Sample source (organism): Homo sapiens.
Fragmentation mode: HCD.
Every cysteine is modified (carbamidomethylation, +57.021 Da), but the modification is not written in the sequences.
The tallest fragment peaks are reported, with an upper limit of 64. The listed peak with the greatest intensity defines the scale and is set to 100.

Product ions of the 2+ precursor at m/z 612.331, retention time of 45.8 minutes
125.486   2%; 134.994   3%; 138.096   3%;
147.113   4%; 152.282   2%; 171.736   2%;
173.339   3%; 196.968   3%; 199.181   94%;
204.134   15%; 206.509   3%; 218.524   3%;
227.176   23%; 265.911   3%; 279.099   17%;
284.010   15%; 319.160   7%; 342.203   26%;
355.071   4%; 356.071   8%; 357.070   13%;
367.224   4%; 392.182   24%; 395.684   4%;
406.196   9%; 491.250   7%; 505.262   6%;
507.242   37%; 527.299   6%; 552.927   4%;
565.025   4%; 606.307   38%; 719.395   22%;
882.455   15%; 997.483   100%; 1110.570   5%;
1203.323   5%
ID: LIDYLVTSDGK, probability 99%
Elemental formula: C55H90N12O19
Calculated monoisotopic mass: 1222.6445 Da
Matched intensity: 83%
Cleavages seen: 10 of 10
Measured neutral mass: 1222.647 Da
Order not shown by the fragments: none
Identified fragments:
  147.113 y1+
  199.181 a2+
  204.134 y2+
  227.176 b2+
  279.099 internal DY
  319.160 y3+
  342.203 b3+
  392.182 internal IDY
  406.196 y4+
  491.250 internal DYLV
  505.262 b4+
  507.242 y5+
  606.307 y6+
  719.395 y7+
  882.455 y8+
  997.483 y9+
  1110.570 y10+